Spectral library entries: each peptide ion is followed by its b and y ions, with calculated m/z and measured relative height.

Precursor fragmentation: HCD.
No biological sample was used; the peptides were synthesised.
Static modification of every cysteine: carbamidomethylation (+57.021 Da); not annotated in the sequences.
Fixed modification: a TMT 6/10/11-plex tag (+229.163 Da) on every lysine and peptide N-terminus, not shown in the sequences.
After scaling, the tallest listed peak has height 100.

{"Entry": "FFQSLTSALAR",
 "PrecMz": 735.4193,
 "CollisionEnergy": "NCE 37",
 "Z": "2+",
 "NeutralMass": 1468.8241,
 "masses": [175.119, 246.156, 359.240, 377.239, 430.277, 517.309, 524.307, 547.304, 618.357, 652.366, 731.441, 739.398, 818.473, 852.482, 946.532, 953.529, 1040.561, 1093.600, 1111.599, 1224.683, 1295.720],
 "heights": [100, 11, 6, 84, 8, 10, 30, 8, 14, 30, 10, 36, 23, 16, 19, 11, 9, 36, 12, 4, 7],
 "annotation": ["y1", "y2", "y3", "b1", "y4", "y5", "b2", "y10++", "y6", "b3", "y7", "b4", "y8", "b5", "y9", "b6", "b7", "y10", "b8", "b9", "b10"]}

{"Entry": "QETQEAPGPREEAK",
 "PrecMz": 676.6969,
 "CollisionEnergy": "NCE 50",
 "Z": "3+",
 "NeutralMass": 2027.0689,
 "masses": [358.229, 376.276, 447.313, 487.271, 556.817, 576.355, 588.319, 592.335, 705.398, 716.378, 845.420, 916.457, 1112.626, 1183.663],
 "heights": [100, 37, 50, 100, 4, 29, 68, 6, 29, 70, 61, 18, 4, 4],
 "annotation": ["b1", "y1", "y2", "b2", "y8++", "y3", "b3", "y9++", "y4", "b4", "b5", "b6", "y8", "y9"]}

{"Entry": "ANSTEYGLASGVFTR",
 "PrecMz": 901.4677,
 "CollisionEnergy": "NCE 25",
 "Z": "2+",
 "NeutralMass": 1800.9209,
 "masses": [175.119, 276.167, 301.207, 415.250, 423.235, 502.282, 579.325, 603.330, 666.357, 732.373, 737.394, 850.478, 895.436, 907.500, 952.457, 1065.541, 1070.563, 1136.578, 1199.605, 1223.611, 1280.632, 1300.653, 1379.700, 1387.685, 1501.728, 1526.769, 1627.817],
 "heights": [61, 8, 80, 42, 22, 31, 14, 28, 27, 100, 32, 14, 54, 49, 33, 47, 80, 40, 28, 18, 15, 31, 45, 38, 50, 14, 25],
 "annotation": ["y1", "y2", "b1", "b2", "y3", "b3", "y5", "b4", "y6", "b5", "y7", "y8", "b6", "y9", "b7", "b8", "y10", "b9", "y11", "b10", "b11", "y12", "b12", "y13", "y14", "b13", "b14"]}

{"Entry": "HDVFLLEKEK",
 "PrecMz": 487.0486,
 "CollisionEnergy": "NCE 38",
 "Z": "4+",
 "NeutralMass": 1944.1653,
 "masses": [184.118, 241.632, 291.166, 364.700, 367.229, 376.276, 431.792, 482.256, 496.313, 505.318, 552.855, 581.324, 609.397, 682.931, 728.393, 732.466, 841.477],
 "heights": [7, 27, 19, 7, 17, 11, 32, 80, 65, 9, 100, 51, 47, 20, 28, 1, 5],
 "annotation": ["b1++", "b2++", "b3++", "b4++", "b1", "y1", "y3++", "b2", "y4++", "y2", "y5++", "b3", "y6++", "y7++", "b4", "y8++", "b5"]}

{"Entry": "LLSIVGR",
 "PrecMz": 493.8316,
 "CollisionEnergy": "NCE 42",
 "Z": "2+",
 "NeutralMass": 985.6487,
 "masses": [175.119, 232.140, 331.209, 343.254, 444.293, 456.338, 531.325, 543.370, 644.409, 656.454, 755.523],
 "heights": [79, 16, 12, 49, 7, 32, 22, 100, 28, 35, 9],
 "annotation": ["y1", "y2", "y3", "b1", "y4", "b2", "y5", "b3", "y6", "b4", "b5"]}

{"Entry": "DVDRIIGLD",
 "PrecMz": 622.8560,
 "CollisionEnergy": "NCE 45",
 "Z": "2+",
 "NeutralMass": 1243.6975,
 "masses": [134.045, 247.129, 304.150, 345.197, 358.200, 414.742, 444.266, 471.285, 499.795, 556.337, 559.292, 686.420, 715.394, 801.446, 900.515, 998.583],
 "heights": [6, 16, 3, 69, 100, 11, 47, 9, 24, 4, 93, 37, 4, 6, 41, 3],
 "annotation": ["y1", "y2", "y3", "b1", "b4++", "b5++", "b2", "b6++", "b7++", "b8++", "b3", "y6", "b4", "y7", "y8", "b7"]}

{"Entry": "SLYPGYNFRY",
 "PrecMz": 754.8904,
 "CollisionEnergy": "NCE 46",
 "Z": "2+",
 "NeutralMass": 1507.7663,
 "masses": [182.081, 317.202, 338.182, 430.286, 485.251, 593.350, 599.294, 690.402, 747.424, 762.357, 819.378, 910.487, 916.431, 1024.530, 1079.495, 1192.579],
 "heights": [2, 100, 6, 85, 6, 72, 6, 2, 32, 2, 3, 3, 16, 2, 3, 3],
 "annotation": ["y1", "b1", "y2", "b2", "y3", "b3", "y4", "b4", "b5", "y5", "y6", "b6", "y7", "b7", "y8", "y9"]}

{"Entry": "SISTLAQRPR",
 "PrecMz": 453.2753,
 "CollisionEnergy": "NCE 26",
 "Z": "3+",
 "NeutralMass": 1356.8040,
 "masses": [175.119, 272.172, 314.188, 317.202, 370.730, 421.254, 430.286, 464.770, 517.318, 521.312, 543.827, 556.331, 592.353, 618.366, 627.369, 731.450, 740.453, 802.487],
 "heights": [36, 41, 15, 6, 9, 6, 14, 8, 23, 15, 41, 18, 31, 100, 16, 38, 6, 9],
 "annotation": ["y1", "y2", "y5++", "b1", "y6++", "y7++", "b2", "y8++", "b3", "y9++", "b8++", "y4", "b9++", "b4", "y5", "b5", "y6", "b6"]}